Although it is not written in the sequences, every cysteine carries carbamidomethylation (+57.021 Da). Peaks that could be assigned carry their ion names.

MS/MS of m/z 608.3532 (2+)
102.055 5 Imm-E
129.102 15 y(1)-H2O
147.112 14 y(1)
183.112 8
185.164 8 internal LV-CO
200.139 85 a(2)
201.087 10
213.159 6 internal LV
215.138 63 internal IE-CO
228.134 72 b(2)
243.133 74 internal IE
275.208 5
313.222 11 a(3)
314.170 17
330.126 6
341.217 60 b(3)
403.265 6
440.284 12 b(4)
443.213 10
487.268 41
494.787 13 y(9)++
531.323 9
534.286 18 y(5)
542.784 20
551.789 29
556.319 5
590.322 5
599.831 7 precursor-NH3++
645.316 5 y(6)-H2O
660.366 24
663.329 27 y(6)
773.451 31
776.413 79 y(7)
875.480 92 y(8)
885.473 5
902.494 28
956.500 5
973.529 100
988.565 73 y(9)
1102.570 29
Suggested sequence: NLLVIESGKDK - very high, 99%
PTMs: none
Calculated mass: 1214.6871 Da
Precursor mass error: +3.9 ppm
Bonds covered: 6 of 10
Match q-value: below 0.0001
Measured neutral mass: 1214.692 Da

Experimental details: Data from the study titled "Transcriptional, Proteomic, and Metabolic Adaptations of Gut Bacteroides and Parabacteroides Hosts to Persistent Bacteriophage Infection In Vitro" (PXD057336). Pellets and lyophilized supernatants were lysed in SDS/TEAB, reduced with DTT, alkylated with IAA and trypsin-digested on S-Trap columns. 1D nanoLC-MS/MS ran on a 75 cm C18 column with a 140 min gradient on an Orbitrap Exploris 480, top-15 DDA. Cleaved with trypsin. Setup: Orbitrap Exploris 480, HCD.